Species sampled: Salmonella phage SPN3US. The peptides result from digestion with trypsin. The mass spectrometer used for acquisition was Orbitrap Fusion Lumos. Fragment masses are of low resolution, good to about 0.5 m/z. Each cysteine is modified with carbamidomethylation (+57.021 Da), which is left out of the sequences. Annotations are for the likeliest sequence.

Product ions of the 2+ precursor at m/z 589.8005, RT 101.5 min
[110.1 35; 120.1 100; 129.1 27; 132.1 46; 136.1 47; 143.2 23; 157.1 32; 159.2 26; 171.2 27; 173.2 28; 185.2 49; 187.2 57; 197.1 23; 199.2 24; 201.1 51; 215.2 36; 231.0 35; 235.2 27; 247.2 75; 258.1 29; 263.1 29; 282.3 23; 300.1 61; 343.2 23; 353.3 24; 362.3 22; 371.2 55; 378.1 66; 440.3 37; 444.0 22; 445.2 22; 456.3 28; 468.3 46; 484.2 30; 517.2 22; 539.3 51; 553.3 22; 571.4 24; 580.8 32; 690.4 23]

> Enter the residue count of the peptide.
The peptide has 11 residues.

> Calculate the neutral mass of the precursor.
From (m/z − 1.00728) × 2 we get 1177.586 Da.

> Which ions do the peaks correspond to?
ion	m/z
y(1) +L	132.1
y(2) +D	247.2
y(3) +D	362.3
b(2) +LA	185.2
b(3) +D	300.1
b(4) +A	371.2
b(5) +L	484.2
b(6) +S	571.4
b(3)-H2O	282.3
b(4)-H2O	353.3
b(6)-H2O	553.3
a(2)	157.1
a(4)	343.2
a(5)	456.3
parent-H2O++	580.8
immonium F	120.1

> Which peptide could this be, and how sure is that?
LADALSVFDDL [confident]

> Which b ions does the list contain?
b2, b3, b4, b5 and b6.

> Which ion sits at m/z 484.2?
Identity of m/z 484.2: b(5) - the first 5 residues (LADAL), charge 1+.